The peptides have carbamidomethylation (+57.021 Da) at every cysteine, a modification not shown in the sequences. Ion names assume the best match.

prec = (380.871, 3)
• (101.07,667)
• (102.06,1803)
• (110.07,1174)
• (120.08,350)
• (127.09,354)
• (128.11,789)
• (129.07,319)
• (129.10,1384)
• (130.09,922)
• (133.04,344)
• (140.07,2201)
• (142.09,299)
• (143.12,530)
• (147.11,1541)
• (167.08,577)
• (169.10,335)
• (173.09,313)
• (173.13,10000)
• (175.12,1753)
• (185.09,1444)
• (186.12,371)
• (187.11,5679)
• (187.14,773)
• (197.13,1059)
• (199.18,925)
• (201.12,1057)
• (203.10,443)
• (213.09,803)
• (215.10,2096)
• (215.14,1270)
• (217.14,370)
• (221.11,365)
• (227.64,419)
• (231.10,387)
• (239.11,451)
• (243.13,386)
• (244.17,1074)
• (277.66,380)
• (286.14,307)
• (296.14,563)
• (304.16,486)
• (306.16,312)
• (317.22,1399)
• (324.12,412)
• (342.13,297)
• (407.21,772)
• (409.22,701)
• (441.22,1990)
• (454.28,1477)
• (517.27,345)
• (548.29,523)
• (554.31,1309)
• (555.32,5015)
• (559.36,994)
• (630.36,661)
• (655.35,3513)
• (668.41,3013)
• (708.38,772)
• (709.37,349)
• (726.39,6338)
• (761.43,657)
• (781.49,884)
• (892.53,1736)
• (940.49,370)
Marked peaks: 173.13 [a2] | 726.39 [y6] | 655.35 [y5] | 441.22 [y3] | 102.06 [immonium E] | 175.12 [y1] | 554.31 [y4] | 110.07 [immonium H] | 201.12 [b2] | 708.38 [y6-H2O] | 304.16 [y2] | 277.66 [y4 2+] | 940.49 [y8] | 221.11 [y3 2+] | 709.37 [y6-NH3] | 286.14 [internal DVA]
Top candidate: SIDVATLHER
Certainty: very strong, 99%
Modifications: none | Molecular formula: C48H81N15O17 | Monoisotopic mass: 1139.5935 Da | Backbone bonds with an ion: 7 of 9 | Source protein: acireductone dioxygenase (Fe(2+)-requiring) (Tb11.55.0024, Q386Z8) | Residues: 40-49 | Species: Trypanosoma brucei

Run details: Source species: Trypanosoma brucei. Conditions of this sample: material: cells; time: bloodstream form. The protease here was trypsin. Which instrument? Q Exactive. The software merged each recognised isotope cluster into one peak at charge 1.